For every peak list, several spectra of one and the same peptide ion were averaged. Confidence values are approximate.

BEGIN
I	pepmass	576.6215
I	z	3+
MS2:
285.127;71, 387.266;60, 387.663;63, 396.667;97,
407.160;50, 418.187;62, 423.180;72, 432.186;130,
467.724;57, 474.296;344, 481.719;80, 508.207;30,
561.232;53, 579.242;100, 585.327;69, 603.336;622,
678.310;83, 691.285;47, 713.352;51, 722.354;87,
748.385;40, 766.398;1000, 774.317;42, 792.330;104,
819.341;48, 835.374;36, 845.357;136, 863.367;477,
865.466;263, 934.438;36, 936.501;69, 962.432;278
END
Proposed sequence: FHPHGDTAVYESLVR
How sure: secure, 99%
Chemical formula: C78H114N22O23
Theoretical neutral mass: 1726.8427 Da
Backbone bonds with an ion: 8 of 14
Stretches of unproven order: F1-H2, P3-D6, L13-R15
Peak assignments: 285.127 is b2+, 387.266 is y3+, 387.663 is b7-H2O++, 396.667 is b7++, 407.160 is int PHGD, 423.180 is b8-H2O++, 432.186 is b8++, 474.296 is y4+, 481.719 is b9++, 508.207 is int PHGDT, 579.242 is int PHGDTA, 585.327 is y5-H2O+, 603.336 is y5+, 691.285 is b6+, 713.352 is y13-H2O++, 722.354 is y13++, 748.385 is y6-H2O+, 766.398 is y6+, 774.317 is b7-H2O+, 792.330 is b7+, 835.374 is a8+, 845.357 is b8-H2O+, 863.367 is b8+, 865.466 is y7+, 934.438 is a9+, 936.501 is y8+, 962.432 is b9+

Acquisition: Sampled organism(s): Zea mays. Method used for fragmentation: CID.